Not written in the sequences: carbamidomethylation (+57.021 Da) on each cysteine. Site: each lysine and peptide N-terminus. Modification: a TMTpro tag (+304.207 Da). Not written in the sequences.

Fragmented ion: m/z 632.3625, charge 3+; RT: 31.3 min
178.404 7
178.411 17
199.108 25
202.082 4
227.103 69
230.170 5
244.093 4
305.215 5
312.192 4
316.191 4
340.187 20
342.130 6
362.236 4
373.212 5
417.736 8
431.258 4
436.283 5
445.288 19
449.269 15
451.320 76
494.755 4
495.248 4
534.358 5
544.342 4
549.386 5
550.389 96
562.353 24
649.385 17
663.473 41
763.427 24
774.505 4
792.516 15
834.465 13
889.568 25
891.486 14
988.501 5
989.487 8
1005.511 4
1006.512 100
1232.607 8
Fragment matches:
b8: 1006.512
y2: 550.389
y1: 451.320
internal PE: 227.103
y3: 663.473
internal PE-CO: 199.108
y5: 889.568
b3: 562.353
b5: 763.427
internal PEI: 340.187
y5(2+): 445.288
b4: 649.385
b2: 449.269
y4: 792.516
b7: 891.486
b6: 834.465
b10: 1232.607
b8-NH3: 989.487
internal DPE: 342.130
a3: 534.358
y5-H2O(2+): 436.283
b8-H2O: 988.501
cleaved tag: 305.215
b1: 362.236
internal AGD: 244.093
b3-H2O: 544.342
internal SN: 202.082
y4-H2O: 774.505
b2-H2O: 431.258
First choice: GSLSNAGDPEIVK
Estimated confidence: high
PTMs: only the fixed ones | Precursor error: -0.0 ppm | Cleavages seen: 12 of 12 | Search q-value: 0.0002 | Protein: Nardilysin (NRDC, O43847) | Position in protein: 93-105 | Protein's organism: Homo sapiens | Neutral mass: 1894.066 Da

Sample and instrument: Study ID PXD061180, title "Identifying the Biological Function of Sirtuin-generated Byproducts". This sample is of Homo sapiens origin. Recorded for this sample: strain: HCT116; material: cell lysate; extract: soluble fraction after 48-58 °C heat gradient; multiplexed treatments: water control, O-acetyl-ADP-ribose, ADP-ribose, nicotinamide, NAD, AMP (1 mM each). The digestion used trypsin. Instrument = Orbitrap Fusion Lumos; fragmentation = HCD.